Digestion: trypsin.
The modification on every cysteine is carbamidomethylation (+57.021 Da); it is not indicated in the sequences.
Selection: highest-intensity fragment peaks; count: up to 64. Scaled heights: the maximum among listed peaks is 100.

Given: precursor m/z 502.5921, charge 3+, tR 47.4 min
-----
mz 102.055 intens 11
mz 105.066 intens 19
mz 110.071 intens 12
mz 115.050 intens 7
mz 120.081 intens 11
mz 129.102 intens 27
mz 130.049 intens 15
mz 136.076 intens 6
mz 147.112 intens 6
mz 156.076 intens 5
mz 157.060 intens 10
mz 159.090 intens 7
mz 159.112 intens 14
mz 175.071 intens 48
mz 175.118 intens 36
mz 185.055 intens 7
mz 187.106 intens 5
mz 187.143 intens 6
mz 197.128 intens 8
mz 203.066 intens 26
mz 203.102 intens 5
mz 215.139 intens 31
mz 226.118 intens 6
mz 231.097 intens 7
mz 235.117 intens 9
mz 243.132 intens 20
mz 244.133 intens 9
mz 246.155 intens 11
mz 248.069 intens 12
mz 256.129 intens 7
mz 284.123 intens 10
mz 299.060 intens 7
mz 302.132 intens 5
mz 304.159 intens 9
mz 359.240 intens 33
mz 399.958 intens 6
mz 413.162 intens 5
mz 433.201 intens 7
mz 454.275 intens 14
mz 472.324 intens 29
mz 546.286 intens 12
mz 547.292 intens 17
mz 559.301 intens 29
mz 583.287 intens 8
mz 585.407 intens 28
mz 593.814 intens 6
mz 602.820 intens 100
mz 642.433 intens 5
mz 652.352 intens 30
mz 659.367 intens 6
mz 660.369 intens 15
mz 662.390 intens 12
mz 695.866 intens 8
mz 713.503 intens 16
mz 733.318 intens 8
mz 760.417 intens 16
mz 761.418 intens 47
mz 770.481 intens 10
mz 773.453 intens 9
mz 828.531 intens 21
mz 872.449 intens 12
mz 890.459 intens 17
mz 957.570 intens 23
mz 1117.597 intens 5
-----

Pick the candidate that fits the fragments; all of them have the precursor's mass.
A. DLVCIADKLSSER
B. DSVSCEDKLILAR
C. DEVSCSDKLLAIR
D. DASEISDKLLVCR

Answer: B

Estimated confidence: 0.99
Peak annotations: 102.055 = immonium E, 159.112 = int(SV-CO), 175.071 = a2, 175.118 = y1, 185.055 = b2-H2O, 187.106 = int(SV), 203.066 = b2, 244.133 = int(DK), 246.155 = y2, 248.069 = int(SC), 284.123 = b3-H2O, 302.132 = b3, 359.240 = y3, 472.324 = y4, 559.301 = y9^2, 585.407 = y5, 593.814 = y10-H2O^2, 602.820 = y10^2, 652.352 = y11^2, 695.866 = y12^2, 713.503 = y6, 828.531 = y7, 957.570 = y8, 1117.597 = y9